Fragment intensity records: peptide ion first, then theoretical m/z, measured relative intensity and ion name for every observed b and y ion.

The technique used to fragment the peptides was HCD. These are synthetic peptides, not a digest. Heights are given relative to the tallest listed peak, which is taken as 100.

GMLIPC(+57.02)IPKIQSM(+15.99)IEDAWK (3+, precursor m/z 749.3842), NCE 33
147.113 10 y1
189.069 44 b2
302.153 100 b3
333.192 11 y2
404.229 10 y3
415.237 7 b4
519.256 6 y4
648.299 3 y5
682.848 2 y11^2+
731.374 30 y12^2+
761.383 2 y6
787.916 10 y13^2+
867.931 9 y14^2+
916.458 66 y15^2+
973.000 2 y16^2+
995.450 6 y8
1029.542 1 y17^2+
1123.509 4 y9
1236.593 5 y10
1364.688 1 y11
1461.741 20 y12

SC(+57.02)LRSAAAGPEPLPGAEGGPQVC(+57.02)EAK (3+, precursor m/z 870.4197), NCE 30
147.113 3 y1
218.150 6 y2
347.193 2 y3
416.205 3 y7^2+
437.714 3 b9^2+
486.240 4 b10^2+
507.223 14 y4
517.255 2 b4
550.761 8 b11^2+
599.288 8 b12^2+
606.292 4 y5
650.304 100 y13^2+
655.830 3 b13^2+
675.324 3 b6
706.846 1 y14^2+
746.361 10 b7
755.372 6 y15^2+
817.398 20 b8
831.403 13 y7
861.417 1 b18^2+
874.420 38 b9
888.424 10 y8
945.446 25 y9
971.473 1 b10
1074.488 12 y10
1100.515 60 b11
1145.526 6 y11
1202.547 10 y12
1299.600 57 y13
1310.652 39 b13
1509.737 5 y15

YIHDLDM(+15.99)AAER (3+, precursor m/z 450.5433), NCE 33
175.119 46 y1
188.103 2 y3^2+
223.622 2 y4^2+
277.155 4 b2
297.139 3 y5^2+
304.162 35 y2
375.199 100 y3
379.179 16 b6^2+
411.195 1 y7^2+
414.214 18 b3
446.236 95 y4
452.697 5 b7^2+
529.241 23 b4
537.238 5 y9^2+
593.271 5 y5
642.325 7 b5
708.298 1 y6
757.352 32 b6
904.387 3 b7
936.409 2 y8

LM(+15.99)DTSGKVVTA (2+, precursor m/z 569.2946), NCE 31
191.103 100 y2
261.127 52 b2
290.171 7 y3
375.179 5 b7^2+
376.154 21 b3
424.713 18 b8^2+
474.247 6 b9^2+
477.201 11 b4
512.753 7 y10^2+
517.334 3 y5
524.771 7 b10^2+
564.233 3 b5
574.356 13 y6
621.255 6 b6
661.388 23 y7
749.350 22 b7
762.436 19 y8
848.418 40 b8
877.463 60 y9
947.487 30 b9
1024.498 10 y10

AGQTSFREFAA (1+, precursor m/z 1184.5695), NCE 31
358.172 13 b4
740.373 19 y6
748.374 57 b7
827.405 10 y7
877.416 27 b8
1024.485 19 b9
1095.522 33 b10
1113.532 100 y10

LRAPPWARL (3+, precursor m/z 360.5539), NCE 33
132.102 2 y1
171.118 8 b3^2+
219.645 6 b4^2+
270.192 30 b2
288.203 4 y2
321.690 1 y5^2+
341.230 100 b3
359.240 48 y3
438.282 10 b4
535.335 1 b5
545.319 52 y4
642.372 23 y5

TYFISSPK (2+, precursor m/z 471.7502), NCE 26
147.113 2 y1
244.166 14 y2
265.118 26 b2
331.198 5 y3
339.695 2 y6^2+
412.187 6 b3
418.230 15 y4
421.226 2 y7^2+
531.314 21 y5
678.382 100 y6
841.445 6 y7

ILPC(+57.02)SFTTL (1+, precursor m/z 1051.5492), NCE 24
484.259 2 b4
571.291 2 b5
718.359 10 b6
819.407 11 b7
825.381 100 y7
920.455 11 b8
938.465 2 y8

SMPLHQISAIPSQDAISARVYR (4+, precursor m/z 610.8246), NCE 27
219.080 4 b2
454.909 28 y12^3+
468.275 4 y8^2+
483.247 2 b9^2+
492.604 2 y13^3+
525.788 4 y9^2+
589.817 4 y10^2+
633.333 8 y11^2+
671.361 8 y18^3+
681.860 100 y12^2+
694.334 2 b6
738.402 4 y13^2+
741.406 29 y20^3+
773.920 4 y14^2+
807.418 2 b7
817.436 8 y15^2+
873.979 4 y16^2+
938.008 3 y17^2+
965.487 11 b9
1078.571 4 b10

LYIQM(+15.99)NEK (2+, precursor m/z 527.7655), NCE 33
147.113 10 y1
276.155 4 y2
277.155 63 b2
333.150 1 y5^2+
389.692 7 y6^2+
390.198 24 y3
471.223 3 y7^2+
537.234 40 y4
665.292 61 y5
778.376 100 y6
779.376 28 b6
941.440 27 y7